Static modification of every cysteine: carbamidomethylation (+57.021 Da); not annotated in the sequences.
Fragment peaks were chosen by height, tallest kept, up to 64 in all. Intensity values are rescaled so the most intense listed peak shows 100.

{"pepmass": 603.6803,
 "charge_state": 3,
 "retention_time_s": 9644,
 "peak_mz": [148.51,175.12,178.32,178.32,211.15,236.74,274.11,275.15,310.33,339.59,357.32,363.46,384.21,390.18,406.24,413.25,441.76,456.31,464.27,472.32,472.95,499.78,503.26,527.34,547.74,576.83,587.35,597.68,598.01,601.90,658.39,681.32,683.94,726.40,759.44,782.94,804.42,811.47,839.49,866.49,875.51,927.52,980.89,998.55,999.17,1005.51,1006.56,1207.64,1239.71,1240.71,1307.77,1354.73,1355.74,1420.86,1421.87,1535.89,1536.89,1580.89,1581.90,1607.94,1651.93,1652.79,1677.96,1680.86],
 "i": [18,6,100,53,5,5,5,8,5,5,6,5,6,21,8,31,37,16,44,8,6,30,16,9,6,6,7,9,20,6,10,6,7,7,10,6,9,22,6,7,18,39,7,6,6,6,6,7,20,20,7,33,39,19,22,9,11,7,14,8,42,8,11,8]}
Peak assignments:
ion	m/z
y1 +R	175.12
y4 +LIA	472.32
y5 +D	587.35
y6 +A	658.39
y7 +T	759.44
y9 +PA	927.52
y9²⁺	464.27
y10 +A	998.55
y10²⁺	499.78
z4	456.31
z13	1307.77
z14 +L	1420.86
z15 +D	1535.89
b7	811.47
c2 +WA	275.15
c3 +D	390.18
c4 +L	503.26
c12	1239.71
c13 +D	1354.73
c16 +LIA	1651.93
z14+H	1421.87
z16+H	1607.94
prec-H2O³⁺	597.68
c12 iso1	1240.71
c13 iso1	1355.74
z15 iso1	1536.89
Interpretation: WADLVLIAPATADLIAR
Posterior probability: 0.75
Alternatives: WADLVLIAPATADLLAR (0.25)

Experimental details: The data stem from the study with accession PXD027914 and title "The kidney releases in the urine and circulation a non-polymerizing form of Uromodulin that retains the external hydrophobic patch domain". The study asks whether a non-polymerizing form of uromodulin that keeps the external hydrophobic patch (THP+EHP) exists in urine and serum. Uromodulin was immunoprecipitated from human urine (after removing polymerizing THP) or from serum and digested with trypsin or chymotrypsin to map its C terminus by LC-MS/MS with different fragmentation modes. The sample: organism: Homo sapiens; method: Orbitrap Fusion Lumos, trypsin digest, EThcD. The digest was prepared with trypsin. The method of fragmentation was EThcD.